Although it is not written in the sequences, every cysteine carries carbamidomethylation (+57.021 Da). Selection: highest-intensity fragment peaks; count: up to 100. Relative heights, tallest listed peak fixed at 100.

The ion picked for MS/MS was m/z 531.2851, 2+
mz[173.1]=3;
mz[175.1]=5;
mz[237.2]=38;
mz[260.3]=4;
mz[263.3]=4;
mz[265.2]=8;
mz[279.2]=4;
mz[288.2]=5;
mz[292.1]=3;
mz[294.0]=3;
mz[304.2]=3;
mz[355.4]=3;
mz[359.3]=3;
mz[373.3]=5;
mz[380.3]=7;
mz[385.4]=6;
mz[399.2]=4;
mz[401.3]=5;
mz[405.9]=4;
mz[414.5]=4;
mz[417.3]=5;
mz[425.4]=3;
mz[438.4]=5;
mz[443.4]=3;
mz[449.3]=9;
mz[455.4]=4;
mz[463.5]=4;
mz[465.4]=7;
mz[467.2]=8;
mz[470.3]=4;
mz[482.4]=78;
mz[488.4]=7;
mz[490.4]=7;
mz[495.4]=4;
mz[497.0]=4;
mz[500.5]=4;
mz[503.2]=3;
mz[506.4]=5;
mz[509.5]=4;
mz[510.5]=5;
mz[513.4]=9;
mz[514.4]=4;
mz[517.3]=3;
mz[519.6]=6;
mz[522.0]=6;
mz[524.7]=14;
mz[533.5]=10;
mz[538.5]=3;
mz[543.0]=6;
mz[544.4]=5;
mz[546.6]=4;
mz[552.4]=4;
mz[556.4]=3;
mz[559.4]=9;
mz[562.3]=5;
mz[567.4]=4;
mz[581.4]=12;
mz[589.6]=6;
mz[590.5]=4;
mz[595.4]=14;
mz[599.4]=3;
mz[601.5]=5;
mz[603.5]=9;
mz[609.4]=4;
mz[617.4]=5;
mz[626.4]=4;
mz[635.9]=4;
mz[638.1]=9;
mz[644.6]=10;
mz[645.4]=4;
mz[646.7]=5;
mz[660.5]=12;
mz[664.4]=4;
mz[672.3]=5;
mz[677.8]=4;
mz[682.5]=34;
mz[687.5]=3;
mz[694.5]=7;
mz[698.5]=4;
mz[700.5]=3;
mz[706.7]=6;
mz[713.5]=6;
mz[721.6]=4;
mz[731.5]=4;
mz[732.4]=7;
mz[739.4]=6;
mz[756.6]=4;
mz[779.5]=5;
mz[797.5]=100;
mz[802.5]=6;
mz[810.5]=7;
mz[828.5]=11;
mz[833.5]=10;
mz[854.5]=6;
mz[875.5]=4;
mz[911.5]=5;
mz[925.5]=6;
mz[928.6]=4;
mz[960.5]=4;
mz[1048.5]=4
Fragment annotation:
mz,ion
797.5,y7
482.4,y4
237.2,a2
682.5,y6
595.4,y5
449.3,b4-H2O
265.2,b2
467.2,b4
380.3,b3
175.1,y1
779.5,y7-H2O
562.3,b5-H2O
288.2,y2
960.5,y8
664.4,y6-H2O
Best candidate: TYDSLPPLR
Confidence: 99%
Alternatives: nothing close
Mods: none | Calculated monoisotopic mass: 1060.5553 Da | Precursor mass error: +0.3 ppm | Share of listed intensity explained: 42% | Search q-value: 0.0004 | Precursor neutral mass: 1060.556 Da

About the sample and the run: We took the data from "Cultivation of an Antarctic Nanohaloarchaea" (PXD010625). The enzyme used for digestion was trypsin. Mass spectrometer used: Orbitrap Fusion Lumos. Fragment tolerance: 0.5 m/z.